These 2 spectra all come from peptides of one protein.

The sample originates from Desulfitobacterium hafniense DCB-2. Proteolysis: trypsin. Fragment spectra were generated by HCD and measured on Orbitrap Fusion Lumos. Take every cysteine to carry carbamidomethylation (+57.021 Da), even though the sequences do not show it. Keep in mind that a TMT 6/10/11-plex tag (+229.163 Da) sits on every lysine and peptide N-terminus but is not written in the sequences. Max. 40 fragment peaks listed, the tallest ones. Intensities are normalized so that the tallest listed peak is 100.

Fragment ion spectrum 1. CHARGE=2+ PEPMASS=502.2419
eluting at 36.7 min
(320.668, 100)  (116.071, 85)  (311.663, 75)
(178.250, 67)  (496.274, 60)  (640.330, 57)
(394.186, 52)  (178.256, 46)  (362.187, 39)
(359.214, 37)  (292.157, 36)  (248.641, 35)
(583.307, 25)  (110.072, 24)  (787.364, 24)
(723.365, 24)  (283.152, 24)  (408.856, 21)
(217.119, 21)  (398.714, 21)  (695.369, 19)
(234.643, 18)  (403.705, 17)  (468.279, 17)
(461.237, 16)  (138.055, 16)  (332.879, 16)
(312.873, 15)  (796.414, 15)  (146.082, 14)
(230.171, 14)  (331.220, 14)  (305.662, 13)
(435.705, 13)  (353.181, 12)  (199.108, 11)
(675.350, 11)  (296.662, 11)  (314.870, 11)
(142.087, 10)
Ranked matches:
1) EHSGM[Oxidation]TP | 99%
Annotation: y1 +P 116.071 | y2 +T 217.119 | b1 +E 359.214 | b2 +H 496.274 | b3 +S 583.307 | b4 +G 640.330 | b4²⁺ 320.668 | b5 +M[Oxidation] 787.364 | b5²⁺ 394.186 | y2-H2O 199.108 | b4-H2O²⁺ 311.663 | b5-CH4SO 723.365 | b6-H2O²⁺ 435.705 | a1 331.220 | a2 468.279 | immonium H 110.072 | intact tag 230.171

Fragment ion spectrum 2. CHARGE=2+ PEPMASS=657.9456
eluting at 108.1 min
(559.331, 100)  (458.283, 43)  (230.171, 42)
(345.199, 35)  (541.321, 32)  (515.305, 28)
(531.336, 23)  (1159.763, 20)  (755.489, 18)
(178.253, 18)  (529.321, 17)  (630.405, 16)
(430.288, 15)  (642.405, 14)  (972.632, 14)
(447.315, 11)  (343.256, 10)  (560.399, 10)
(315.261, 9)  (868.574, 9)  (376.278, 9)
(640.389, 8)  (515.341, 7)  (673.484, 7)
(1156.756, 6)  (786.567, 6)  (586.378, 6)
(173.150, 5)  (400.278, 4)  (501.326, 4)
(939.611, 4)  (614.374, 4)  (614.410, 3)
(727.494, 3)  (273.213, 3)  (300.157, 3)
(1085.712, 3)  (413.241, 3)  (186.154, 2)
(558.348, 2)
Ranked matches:
1) IGELLLAK | 99%
Annotation: y1 +K 376.278 | y2 +A 447.315 | y3 +L 560.399 | y4 +L 673.484 | y5 +L 786.567 | y7 +GE 972.632 | b1 +I 343.256 | b2 +G 400.278 | b3 +E 529.321 | b4 +L 642.405 | b5 +L 755.489 | b6 +L 868.574 | b7 +A 939.611 | y2-NH3 430.288 | a1 315.261 | a3 501.326 | a4 614.410 | a5 727.494 | int GEL 300.157 | int GELL 413.241 | intact tag 230.171

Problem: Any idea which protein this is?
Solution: CO-methylating acetyl-CoA synthase (Dhaf_2797, B8FXA2).

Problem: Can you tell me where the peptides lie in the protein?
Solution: IGELLLAK (441-448), EHSGMTP (614-620).

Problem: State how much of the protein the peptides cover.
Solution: 2%, that is 15 of 726 residues.